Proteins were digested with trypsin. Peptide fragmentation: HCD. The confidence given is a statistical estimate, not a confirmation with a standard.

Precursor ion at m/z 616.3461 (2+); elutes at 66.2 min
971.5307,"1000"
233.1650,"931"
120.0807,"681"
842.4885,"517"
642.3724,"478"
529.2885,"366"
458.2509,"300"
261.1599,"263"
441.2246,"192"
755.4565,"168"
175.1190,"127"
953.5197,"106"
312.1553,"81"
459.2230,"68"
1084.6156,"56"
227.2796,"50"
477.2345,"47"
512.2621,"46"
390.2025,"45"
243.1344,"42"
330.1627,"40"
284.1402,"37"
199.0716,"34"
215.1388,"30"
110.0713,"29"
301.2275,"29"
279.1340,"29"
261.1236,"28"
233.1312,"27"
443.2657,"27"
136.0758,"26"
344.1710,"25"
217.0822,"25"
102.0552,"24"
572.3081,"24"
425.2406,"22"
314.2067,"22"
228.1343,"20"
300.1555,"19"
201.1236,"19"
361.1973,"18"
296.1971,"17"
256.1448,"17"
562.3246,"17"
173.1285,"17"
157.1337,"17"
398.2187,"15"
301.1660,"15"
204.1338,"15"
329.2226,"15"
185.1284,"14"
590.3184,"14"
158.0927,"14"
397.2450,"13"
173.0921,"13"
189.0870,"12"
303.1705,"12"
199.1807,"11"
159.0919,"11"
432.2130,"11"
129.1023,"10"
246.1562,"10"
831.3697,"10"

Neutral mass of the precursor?
The expression (m/z − 1.00728) × 2 evaluates to 1230.678 Da.

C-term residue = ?
R, that is, arginine.

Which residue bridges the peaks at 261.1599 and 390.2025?
Measured gap 129.0426 versus residue mass 129.0426: a match to glutamate (E).

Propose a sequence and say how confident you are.
FIESLLAPWR (99%)

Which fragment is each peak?
| m/z | ion |
|---|---|
| 102.0552 | E immonium |
| 120.0807 | F immonium |
| 157.1337 | internal-LA-CO |
| 158.0927 | y1-NH3 |
| 159.0919 | W immonium |
| 173.1285 | internal-SL-CO |
| 175.1190 | y1 |
| 185.1284 | internal-LA |
| 189.0870 | internal-ES-CO |
| 199.0716 | internal-ES-H2O |
| 201.1236 | internal-SL |
| 215.1388 | internal-IE-CO |
| 217.0822 | internal-ES |
| 233.1650 | a2 |
| 243.1344 | internal-IE |
| 256.1448 | internal-PW-CO |
| 261.1599 | b2 |
| 284.1402 | internal-PW |
| 296.1971 | internal-SLL-H2O |
| 314.2067 | internal-SLL |
| 344.1710 | y2-NH3 |
| 361.1973 | y2 |
| 390.2025 | b3 |
| 441.2246 | y3-NH3 |
| 458.2509 | y3 |
| 459.2230 | b4-H2O |
| 477.2345 | b4 |
| 512.2621 | y4-NH3 |
| 529.2885 | y4 |
| 562.3246 | a5 |
| 572.3081 | b5-H2O |
| 590.3184 | b5 |
| 642.3724 | y5 |
| 755.4565 | y6 |
| 842.4885 | y7 |
| 953.5197 | y8-H2O |
| 971.5307 | y8 |
| 1084.6156 | y9 |